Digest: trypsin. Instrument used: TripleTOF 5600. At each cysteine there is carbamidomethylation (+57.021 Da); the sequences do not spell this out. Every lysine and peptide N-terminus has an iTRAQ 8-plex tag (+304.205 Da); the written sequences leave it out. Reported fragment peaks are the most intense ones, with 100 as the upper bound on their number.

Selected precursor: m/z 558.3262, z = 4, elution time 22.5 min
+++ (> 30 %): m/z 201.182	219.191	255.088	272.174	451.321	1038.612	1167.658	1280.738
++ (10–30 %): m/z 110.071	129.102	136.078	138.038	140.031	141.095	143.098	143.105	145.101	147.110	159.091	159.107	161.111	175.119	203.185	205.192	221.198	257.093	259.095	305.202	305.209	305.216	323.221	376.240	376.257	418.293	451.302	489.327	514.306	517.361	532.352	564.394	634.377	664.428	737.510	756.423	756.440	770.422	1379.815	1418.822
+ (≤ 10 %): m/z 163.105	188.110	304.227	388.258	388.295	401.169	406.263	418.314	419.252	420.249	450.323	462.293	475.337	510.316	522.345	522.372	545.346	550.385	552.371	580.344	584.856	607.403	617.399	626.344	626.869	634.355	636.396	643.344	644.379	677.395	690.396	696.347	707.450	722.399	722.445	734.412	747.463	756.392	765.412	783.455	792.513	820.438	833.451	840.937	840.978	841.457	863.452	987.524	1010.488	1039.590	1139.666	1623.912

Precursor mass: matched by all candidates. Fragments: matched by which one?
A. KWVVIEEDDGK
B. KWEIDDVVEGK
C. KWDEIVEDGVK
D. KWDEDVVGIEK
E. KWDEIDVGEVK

KWDEIVEDGVK, labeled C.

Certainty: 99%
Peak labels: y1 at 451.321, y2 at 550.385, y3 at 607.403, y4 at 722.445, b1 at 737.510, b2++ at 462.293, b3 at 1038.612, b4 at 1167.658, b5 at 1280.738, b6 at 1379.815, b8 at 1623.912, y5-H2O at 833.451, a4 at 1139.666, imm(W) at 159.091, cleaved tag at 305.209